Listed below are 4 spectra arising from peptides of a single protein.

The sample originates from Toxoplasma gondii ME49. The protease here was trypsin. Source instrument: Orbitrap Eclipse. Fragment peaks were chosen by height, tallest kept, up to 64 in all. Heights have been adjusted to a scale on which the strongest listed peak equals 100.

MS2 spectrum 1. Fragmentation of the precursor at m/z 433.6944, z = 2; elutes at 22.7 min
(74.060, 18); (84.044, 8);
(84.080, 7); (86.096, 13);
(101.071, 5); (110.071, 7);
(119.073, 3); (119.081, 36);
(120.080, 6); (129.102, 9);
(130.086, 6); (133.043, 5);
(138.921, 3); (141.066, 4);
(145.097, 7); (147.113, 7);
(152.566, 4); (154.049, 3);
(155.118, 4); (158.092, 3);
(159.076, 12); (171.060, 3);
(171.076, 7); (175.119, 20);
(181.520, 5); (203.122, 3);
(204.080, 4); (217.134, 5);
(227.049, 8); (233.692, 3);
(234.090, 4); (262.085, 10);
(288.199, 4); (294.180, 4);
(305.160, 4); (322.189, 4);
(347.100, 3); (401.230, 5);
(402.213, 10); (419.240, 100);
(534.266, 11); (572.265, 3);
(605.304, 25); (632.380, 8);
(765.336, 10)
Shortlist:
* TC[Carbamidomethyl]ADPFR: 99%
Assignments: y1 (175.119), y2 (322.189), y3 (419.240), y4 (534.266), y5 (605.304), y6 (765.336), b2 (262.085), y1-NH3 (158.092), y2-NH3 (305.160), y3-H2O (401.230), y3-NH3 (402.213), a1 (74.060), a2 (234.090), C[Carbamidomethyl]AD internal (347.100), imm F (120.080), imm C(cam) (133.043)

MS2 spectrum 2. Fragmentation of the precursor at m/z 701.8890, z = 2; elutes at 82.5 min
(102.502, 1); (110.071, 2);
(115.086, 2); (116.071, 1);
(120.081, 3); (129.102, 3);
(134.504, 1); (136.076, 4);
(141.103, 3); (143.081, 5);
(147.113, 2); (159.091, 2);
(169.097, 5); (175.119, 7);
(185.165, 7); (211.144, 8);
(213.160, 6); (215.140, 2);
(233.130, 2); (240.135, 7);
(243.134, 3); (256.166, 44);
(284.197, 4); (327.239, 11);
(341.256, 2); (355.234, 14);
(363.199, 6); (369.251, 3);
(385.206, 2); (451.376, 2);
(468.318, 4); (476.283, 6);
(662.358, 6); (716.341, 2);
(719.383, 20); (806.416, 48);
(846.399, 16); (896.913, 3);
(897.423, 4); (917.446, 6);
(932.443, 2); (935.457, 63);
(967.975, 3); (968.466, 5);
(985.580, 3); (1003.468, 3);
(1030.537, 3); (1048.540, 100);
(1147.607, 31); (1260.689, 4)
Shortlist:
* AALVLESGWITSR: 99%
Assignments: y1 (175.119), y3 (363.199), y4 (476.283), y5 (662.358), y6 (719.383), y7 (806.416), y8 (935.457), y9 (1048.540), y10 (1147.607), y11 (1260.689), b2 (143.081), b3 (256.166), b4 (355.234), b5 (468.318), y8-H2O (917.446), y9-H2O (1030.537), a2 (115.086), a4 (327.239), LV-CO internal (185.165), LV internal (213.160), IT internal (215.140), LE internal (243.134), ALV internal (284.197), imm W (159.091)

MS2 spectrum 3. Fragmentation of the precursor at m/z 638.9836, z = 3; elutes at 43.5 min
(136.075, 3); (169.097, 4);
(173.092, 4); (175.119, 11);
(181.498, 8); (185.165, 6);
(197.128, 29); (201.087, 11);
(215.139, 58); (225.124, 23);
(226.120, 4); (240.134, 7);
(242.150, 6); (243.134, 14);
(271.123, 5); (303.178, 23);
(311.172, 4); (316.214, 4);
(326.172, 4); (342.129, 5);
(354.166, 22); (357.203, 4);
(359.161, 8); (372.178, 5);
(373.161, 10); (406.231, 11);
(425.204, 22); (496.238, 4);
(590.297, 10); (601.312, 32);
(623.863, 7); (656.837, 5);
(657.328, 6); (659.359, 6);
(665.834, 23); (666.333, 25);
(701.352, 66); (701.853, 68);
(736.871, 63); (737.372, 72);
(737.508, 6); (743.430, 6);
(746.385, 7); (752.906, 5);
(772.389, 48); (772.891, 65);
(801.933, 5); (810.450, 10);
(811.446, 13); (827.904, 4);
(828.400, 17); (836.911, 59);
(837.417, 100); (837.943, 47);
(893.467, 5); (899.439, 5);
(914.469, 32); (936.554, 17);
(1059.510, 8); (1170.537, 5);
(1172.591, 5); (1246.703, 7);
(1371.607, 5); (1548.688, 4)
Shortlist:
* ELEAAAEMRPAGVSAEQR: 99%
Assignments: y1 (175.119), y2 (303.178), y5 (590.297), y7 (746.385), y9 (914.469), y11++ (601.312), y12++ (665.834), y13++ (701.352), y14++ (736.871), y15++ (772.389), y16++ (836.911), b2 (243.134), b3 (372.178), y16-H2O++ (827.904), y16-NH3++ (828.400), b2-H2O (225.124), b3-H2O (354.166), b4-H2O (425.204), b5-H2O (496.238), a2 (215.139), PA internal (169.097), EA-CO internal (173.092), EA internal (201.087), PAG internal (226.120), y12++ iso1 (666.333), y13++ iso1 (701.853), y14++ iso1 (737.372), y15++ iso1 (772.891), y16++ iso1 (837.417)

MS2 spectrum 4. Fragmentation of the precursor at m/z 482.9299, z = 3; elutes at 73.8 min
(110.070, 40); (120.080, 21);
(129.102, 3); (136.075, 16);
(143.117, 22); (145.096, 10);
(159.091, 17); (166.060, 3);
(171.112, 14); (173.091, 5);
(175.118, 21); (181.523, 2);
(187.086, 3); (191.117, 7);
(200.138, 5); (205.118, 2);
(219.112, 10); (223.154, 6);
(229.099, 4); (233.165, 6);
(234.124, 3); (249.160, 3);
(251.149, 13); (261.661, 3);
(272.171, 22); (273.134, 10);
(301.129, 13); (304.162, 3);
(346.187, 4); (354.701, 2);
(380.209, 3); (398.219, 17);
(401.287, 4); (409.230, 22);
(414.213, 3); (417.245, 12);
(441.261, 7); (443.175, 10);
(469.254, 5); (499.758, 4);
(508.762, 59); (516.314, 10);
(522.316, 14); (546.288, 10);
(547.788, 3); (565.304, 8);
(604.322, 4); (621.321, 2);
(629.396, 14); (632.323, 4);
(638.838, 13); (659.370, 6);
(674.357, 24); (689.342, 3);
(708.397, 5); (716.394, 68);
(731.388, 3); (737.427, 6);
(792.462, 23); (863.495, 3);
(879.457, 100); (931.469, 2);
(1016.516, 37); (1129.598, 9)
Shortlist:
* VAFLHYGIELER: 99%
Assignments: y1 (175.118), y2 (304.162), y3 (417.245), y4 (546.288), y5 (659.370), y6 (716.394), y7 (879.457), y8 (1016.516), y8++ (508.762), y9 (1129.598), y9++ (565.304), y10++ (638.838), y11++ (674.357), b2 (171.112), b6 (731.388), y8-H2O++ (499.758), a2 (143.117), AF-CO internal (191.117), AF internal (219.112), LH-CO internal (223.154), LH internal (251.149), HY-CO internal (273.134), HY internal (301.129), FLH internal (398.219), LHY internal (414.213), AFLH internal (469.254), imm H (110.070), imm F (120.080), imm Y (136.075)

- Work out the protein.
  Transcription elongation factor SPT6 (SPT6, S8ESH5).